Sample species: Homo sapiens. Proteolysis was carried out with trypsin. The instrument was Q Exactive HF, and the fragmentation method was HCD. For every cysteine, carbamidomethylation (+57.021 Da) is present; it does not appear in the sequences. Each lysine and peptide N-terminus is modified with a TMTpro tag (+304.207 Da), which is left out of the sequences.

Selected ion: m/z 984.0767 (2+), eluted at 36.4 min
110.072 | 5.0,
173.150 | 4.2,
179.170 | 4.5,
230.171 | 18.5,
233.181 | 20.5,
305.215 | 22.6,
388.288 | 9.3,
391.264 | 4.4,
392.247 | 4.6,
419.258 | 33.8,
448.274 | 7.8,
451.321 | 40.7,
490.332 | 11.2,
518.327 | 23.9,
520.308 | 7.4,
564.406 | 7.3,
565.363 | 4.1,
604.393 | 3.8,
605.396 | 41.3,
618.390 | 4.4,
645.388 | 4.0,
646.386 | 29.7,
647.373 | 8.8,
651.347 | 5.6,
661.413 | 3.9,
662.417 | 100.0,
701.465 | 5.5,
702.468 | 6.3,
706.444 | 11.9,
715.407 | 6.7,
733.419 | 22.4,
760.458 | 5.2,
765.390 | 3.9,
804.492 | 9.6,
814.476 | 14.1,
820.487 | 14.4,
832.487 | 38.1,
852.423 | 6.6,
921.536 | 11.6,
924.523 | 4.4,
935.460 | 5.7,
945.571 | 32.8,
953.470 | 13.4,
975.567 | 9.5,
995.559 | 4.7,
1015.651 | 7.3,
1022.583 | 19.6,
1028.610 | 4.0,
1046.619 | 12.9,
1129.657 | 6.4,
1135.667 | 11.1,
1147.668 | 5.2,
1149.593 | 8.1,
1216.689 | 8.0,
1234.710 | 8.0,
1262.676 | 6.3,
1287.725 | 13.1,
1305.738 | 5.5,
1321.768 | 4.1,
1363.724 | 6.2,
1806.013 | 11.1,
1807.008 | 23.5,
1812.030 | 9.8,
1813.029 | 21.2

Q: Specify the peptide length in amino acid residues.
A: The peptide has 13 residues.

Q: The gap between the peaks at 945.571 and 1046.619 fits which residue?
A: Peak-to-peak difference 101.048; matches threonine (T), residue mass 101.048.

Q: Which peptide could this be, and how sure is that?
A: NVQSVITTSAPNK
Est. probability: 99%
Competing matches: none in contention

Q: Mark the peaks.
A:
- intact tag, 305.215
- a1, 391.264
- b1, 419.258
- y1, 451.321
- a2, 490.332
- b2, 518.327
- y2, 565.363
- a3, 618.390
- y3-17, 645.388
- b3, 646.386
- y3, 662.417
- b4-18, 715.407
- b4, 733.419
- a5, 804.492
- b5-18, 814.476
- y5, 820.487
- b5, 832.487
- y6, 921.536
- b6, 945.571
- precursor-17^2, 975.567
- y7, 1022.583
- b7-18, 1028.610
- b7, 1046.619
- b8-18, 1129.657
- y8, 1135.667
- b8, 1147.668
- b9-18, 1216.689
- b9, 1234.710
- b10-18, 1287.725
- b10, 1305.738
- y10, 1321.768

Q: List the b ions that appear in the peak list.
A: b1, b2, b3, b4, b5, b6, b7, b8, b9 and b10.

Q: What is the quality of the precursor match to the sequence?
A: Using the theoretical m/z of 984.0745, one obtains an error of +2.2 ppm.

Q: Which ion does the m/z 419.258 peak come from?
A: m/z 419.258 is due to b1, that is, the first residue (N), charge 1+.

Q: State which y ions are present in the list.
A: y1, y2, y3, y5, y6, y7, y8 and y10.